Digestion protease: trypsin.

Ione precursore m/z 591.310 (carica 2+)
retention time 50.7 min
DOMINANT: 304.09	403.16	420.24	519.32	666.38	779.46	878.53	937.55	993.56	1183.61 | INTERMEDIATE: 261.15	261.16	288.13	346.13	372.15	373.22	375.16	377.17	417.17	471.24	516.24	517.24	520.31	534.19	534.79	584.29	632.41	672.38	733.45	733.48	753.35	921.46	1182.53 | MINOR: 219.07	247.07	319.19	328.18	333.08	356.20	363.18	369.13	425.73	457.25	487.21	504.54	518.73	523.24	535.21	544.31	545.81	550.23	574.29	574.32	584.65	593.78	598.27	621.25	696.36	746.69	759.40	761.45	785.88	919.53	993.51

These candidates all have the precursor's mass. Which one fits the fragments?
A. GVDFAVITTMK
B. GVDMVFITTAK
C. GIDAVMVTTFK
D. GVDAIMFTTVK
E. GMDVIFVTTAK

Option E.

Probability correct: 99%
Assigned peaks:
261.16 → int IF
304.09 → b3
319.19 → y3
403.16 → b4
420.24 → y4
516.24 → b5
519.32 → y5
666.38 → y6
761.45 → y7-18
779.46 → y7
878.53 → y8
993.56 → y9